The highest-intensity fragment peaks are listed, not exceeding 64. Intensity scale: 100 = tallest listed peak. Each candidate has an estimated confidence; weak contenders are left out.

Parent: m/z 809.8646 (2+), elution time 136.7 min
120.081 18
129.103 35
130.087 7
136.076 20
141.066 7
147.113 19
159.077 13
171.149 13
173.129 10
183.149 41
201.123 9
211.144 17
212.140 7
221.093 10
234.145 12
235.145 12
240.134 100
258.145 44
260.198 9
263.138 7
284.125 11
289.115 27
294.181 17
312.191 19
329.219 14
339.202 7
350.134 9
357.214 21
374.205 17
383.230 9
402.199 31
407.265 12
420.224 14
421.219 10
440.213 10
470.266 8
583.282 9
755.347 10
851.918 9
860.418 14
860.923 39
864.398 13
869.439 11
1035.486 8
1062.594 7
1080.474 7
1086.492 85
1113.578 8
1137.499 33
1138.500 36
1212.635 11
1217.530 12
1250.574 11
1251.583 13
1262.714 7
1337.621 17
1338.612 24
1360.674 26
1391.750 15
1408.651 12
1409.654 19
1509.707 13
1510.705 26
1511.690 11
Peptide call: SSNLMPGC[Carbamidomethyl]DYSLFK [fairly high]
Modified residues: carbamidomethylation on C8 | Mass error: -1.3 ppm | Matched intensity: 26% | Backbone bonds with an ion: 6 of 13 | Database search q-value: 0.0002 | Measured neutral mass: 1617.715 Da | Peptide ends: one end was not made by the enzyme | Residues the ladder does not order: S1-N3, P6-S11
Annotation:
120.081  imm F
129.103  y1-H2O+
130.087  y1-NH3+
136.076  imm Y
147.113  y1+
289.115  b3+
294.181  y2+
374.205  a4+
402.199  b4+
407.265  y3+
1086.492  y9+
1217.530  y10+

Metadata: The sample: organism: Gallus gallus; fraction: high-pH fraction 7. Protease used: trypsin. The instrument was Q Exactive, and the fragmentation method was HCD.